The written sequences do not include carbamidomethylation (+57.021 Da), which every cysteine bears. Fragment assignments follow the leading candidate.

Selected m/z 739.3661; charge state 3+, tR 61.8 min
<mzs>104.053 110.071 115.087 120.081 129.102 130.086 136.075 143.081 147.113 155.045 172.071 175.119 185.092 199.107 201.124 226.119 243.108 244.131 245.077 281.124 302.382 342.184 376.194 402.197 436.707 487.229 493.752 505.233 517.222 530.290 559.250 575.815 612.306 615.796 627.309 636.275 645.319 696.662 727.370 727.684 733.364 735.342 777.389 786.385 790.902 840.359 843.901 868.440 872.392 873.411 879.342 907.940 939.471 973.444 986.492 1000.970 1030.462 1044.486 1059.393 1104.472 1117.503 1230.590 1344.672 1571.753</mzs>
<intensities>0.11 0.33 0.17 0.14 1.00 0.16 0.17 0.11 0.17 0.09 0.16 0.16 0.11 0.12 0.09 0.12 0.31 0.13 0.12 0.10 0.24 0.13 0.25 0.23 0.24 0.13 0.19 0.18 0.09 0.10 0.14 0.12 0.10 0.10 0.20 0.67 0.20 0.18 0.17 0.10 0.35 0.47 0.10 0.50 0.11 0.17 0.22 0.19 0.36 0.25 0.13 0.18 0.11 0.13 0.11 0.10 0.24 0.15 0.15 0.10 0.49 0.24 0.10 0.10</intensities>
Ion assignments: 175.119 = y1 +R | 376.194 = y4 +GSG | 505.233 = y5 +E | 636.275 = y6 +M | 735.342 = y7 +V | 872.392 = y8 +H | 436.707 = y8++ | 973.444 = y9 +T | 487.229 = y9++ | 1030.462 = y10 +G | 1117.503 = y11 +S | 559.250 = y11++ | 1230.590 = y12 +L | 615.796 = y12++ | 1571.753 = y15 +PML | 786.385 = y15++ | 843.901 = y16++ +D | 907.940 = y17++ +K | 1000.970 = y19++ +AD | 1044.486 = y20++ +S | 696.662 = y20+++ | 402.197 = b4 | 530.290 = b5 +K | 645.319 = b6 +D | 873.411 = b8 +PM | 986.492 = b9 +L | 493.752 = b9++ | 1344.672 = b13 | 790.902 = b15++ +HV | 777.389 = y15-H2O++ | 199.107 = b2-NH3 | 627.309 = b6-H2O | 733.364 = precursor-H2O+++ | 201.124 = internal-LS | 244.131 = internal-DK | 342.184 = internal-PML | 104.053 = Imm-M | 110.071 = Imm-H
Candidates, best first:
1. KSADKDPMLLSGTHVMEGSGR 0.99
PTMs: none
Precursor error: +1.8 ppm
Matched intensity: 64%
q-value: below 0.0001

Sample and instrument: The study covers Mus musculus and Rattus norvegicus. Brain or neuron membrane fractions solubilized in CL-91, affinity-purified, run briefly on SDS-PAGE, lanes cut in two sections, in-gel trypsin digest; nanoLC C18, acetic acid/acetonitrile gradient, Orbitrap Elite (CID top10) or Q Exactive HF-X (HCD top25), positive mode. Experimental condition: material: brain membrane fraction; treatment: none (input membranes); method: Q Exactive HF-X, HCD top25. Digested with trypsin. Precursor fragmentation: HCD.